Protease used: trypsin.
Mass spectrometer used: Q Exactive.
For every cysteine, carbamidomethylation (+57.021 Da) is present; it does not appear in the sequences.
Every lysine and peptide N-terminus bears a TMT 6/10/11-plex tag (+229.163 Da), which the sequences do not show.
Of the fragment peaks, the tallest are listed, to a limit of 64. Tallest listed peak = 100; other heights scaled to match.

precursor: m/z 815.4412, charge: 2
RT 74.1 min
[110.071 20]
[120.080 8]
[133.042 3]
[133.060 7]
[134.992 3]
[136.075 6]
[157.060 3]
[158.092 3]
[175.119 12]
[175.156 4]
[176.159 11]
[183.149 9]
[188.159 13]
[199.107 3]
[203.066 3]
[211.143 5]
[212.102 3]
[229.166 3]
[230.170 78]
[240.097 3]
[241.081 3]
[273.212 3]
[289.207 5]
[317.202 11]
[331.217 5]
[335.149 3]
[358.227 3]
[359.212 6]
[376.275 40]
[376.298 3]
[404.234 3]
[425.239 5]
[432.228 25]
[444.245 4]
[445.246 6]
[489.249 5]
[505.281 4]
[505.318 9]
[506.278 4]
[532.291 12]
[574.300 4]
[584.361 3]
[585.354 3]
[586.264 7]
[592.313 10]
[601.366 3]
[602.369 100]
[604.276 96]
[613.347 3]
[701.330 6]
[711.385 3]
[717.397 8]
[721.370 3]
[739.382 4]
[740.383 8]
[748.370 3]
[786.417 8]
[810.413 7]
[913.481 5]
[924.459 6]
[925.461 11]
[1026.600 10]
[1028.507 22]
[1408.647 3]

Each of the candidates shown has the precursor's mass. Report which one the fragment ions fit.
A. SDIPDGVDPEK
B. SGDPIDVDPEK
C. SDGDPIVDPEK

C: SDGDPIVDPEK. Matched b and y fragment ions: 8 for A, 8 for B and 12 for C.

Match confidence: 99%
Assignments: int PI-CO at 183.149, int PI at 211.143, intact tag at 230.170, a1 at 289.207, b1 at 317.202, y1 at 376.275, a2 at 404.234, int DPIV at 425.239, b2 at 432.228, b3 at 489.249, y2 at 505.318, y3-H2O at 584.361, b4-H2O at 586.264, y3 at 602.369, b4 at 604.276, b5 at 701.330, y4 at 717.397, b7 at 913.481, y7 at 1026.600, b8 at 1028.507